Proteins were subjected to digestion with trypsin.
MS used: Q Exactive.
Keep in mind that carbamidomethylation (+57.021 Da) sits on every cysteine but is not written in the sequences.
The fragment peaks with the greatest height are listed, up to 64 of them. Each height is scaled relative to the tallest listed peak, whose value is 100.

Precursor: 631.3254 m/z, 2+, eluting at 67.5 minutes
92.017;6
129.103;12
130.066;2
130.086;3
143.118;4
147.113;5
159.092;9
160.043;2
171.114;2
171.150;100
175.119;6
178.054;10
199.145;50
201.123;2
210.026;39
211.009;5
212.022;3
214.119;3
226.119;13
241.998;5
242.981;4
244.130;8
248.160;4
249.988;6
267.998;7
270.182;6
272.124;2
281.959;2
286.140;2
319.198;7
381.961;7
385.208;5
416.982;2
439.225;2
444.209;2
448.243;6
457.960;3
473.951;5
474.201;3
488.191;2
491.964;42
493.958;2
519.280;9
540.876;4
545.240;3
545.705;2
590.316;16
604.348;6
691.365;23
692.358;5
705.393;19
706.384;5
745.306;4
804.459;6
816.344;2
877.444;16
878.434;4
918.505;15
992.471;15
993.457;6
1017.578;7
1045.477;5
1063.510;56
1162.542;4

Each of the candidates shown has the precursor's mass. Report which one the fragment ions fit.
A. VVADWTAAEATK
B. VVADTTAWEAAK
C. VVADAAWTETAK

VVADWTAAEATK, candidate A.

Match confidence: almost certain
Annotated peaks:
| m/z | ion |
|---|---|
| 129.10 | y1-H2O |
| 130.09 | y1-NH3 |
| 143.12 | internal VA-CO |
| 147.11 | y1 |
| 159.09 | immonium W |
| 171.11 | internal VA |
| 171.15 | a2 |
| 199.15 | b2 |
| 226.12 | internal TAA-H2O |
| 244.13 | internal TAA |
| 248.16 | y2 |
| 270.18 | b3 |
| 272.12 | internal AAE |
| 286.14 | internal VAD |
| 319.20 | y3 |
| 385.21 | b4 |
| 439.23 | y8^2+ |
| 448.24 | y4 |
| 474.20 | internal ADWT |
| 519.28 | y5 |
| 590.32 | y6 |
| 691.37 | y7 |
| 877.44 | y8 |
| 992.47 | y9 |
| 1063.51 | y10 |